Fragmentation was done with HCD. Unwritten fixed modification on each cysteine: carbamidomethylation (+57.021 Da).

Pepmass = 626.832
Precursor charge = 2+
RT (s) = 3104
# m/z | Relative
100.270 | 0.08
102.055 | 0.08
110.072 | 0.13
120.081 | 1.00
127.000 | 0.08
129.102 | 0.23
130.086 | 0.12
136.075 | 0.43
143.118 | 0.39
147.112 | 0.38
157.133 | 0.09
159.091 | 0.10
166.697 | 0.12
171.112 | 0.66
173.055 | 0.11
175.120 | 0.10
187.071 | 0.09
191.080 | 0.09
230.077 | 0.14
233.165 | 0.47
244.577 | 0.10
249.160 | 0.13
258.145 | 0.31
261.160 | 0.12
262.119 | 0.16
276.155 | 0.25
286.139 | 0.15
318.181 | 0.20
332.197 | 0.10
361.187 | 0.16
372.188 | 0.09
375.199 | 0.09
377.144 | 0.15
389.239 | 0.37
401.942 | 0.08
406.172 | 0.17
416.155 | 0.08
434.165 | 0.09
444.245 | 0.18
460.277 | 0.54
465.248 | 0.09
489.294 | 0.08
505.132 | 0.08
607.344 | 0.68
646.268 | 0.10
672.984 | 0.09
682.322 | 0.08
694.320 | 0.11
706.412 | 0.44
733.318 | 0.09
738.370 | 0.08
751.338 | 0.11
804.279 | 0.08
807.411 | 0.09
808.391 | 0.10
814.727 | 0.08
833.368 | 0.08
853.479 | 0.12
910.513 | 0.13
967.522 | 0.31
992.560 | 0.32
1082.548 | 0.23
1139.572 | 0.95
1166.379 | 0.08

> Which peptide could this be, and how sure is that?
IGDGGFVFALEK
Certainty: 0.99

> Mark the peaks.
120.08 imm(F), 1139.57 y11, 607.34 y5, 171.11 b2, 460.28 y4, 706.41 y6, 143.12 a2, 147.11 y1, 389.24 y3, 967.52 y9, 258.15 a3, 276.16 y2, 129.10 y1-H2O, 1082.55 y10, 318.18 VFA internal, 361.19 GGFV internal, 262.12 GGF internal, 286.14 b3, 377.14 DGGF internal, 230.08 GDG internal, 853.48 y7, 130.09 y1-NH3, 173.06 GD internal, 332.20 FAL internal, 465.25 FVFA internal, 102.06 imm(E)

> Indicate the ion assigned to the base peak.
Ion imm(F) is the peak at m/z 120.081: the immonium ion of phenylalanine.

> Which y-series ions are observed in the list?
y1, y2, y3, y4, y5, y6, y7, y9, y10 and y11.